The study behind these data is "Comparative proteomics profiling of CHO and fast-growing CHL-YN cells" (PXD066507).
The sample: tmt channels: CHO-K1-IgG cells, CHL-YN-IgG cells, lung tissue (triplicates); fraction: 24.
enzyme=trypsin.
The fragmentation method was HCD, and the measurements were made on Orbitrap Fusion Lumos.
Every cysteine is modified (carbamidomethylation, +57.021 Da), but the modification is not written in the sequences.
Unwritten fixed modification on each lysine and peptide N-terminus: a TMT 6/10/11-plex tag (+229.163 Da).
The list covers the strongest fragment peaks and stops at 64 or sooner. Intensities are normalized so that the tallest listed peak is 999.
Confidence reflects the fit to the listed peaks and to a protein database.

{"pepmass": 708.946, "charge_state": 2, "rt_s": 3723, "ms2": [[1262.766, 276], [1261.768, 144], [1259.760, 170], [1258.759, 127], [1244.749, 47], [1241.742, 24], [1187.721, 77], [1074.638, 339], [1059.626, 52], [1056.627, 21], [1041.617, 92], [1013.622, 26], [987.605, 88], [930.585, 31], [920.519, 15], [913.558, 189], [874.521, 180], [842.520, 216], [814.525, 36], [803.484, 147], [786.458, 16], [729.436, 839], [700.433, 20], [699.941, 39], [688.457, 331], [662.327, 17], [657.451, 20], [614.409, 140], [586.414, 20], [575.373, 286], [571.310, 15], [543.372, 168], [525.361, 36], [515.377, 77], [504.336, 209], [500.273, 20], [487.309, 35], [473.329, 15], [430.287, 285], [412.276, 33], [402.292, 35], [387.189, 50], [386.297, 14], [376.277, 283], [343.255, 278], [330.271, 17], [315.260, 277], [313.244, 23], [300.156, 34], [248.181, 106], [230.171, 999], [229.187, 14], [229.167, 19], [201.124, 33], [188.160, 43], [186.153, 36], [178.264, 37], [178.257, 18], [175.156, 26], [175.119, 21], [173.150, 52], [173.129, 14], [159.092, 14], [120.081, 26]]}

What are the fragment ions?
y1 +K 376.277
y2 +Q 504.336
y3 +A 575.373
y4 +I 688.457
y5 +D 803.484
y6 +A 874.521
y7 +L 987.605
y8 +S 1074.638
b1 +I 343.255
b2 +S 430.287
b3 +L 543.372
b4 +A 614.409
b5 +D 729.436
b6 +I 842.520
b7 +A 913.558
b8 +Q 1041.617
y2-NH3 487.309
y5-NH3 786.458
y8-H2O 1056.627
b2-H2O 412.276
b3-H2O 525.361
a1 315.260
a2 402.292
a3 515.377
a4 586.414
a6 814.525
a8 1013.622
parent-H2O(2+) 699.941
parent-NH3(2+) 700.433
internal-SL-CO 173.129
internal-SL 201.124
internal-LAD 300.156
internal-SLAD 387.189
intact tag 230.171

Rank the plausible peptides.
1. ISLADIAQK [secure]

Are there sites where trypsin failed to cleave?
The peptide contains none.

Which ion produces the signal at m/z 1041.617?
At m/z 1041.617: b8, corresponding to the first 8 residues (ISLADIAQ), charge 1+.

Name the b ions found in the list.
b1, b2, b3, b4, b5, b6, b7 and b8.

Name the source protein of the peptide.
26S proteasome non-ATPase regulatory subunit 3 (LOC100759692, A0A9J7G9V4), residues 414 to 422 (other genes whose proteins hold it: 2).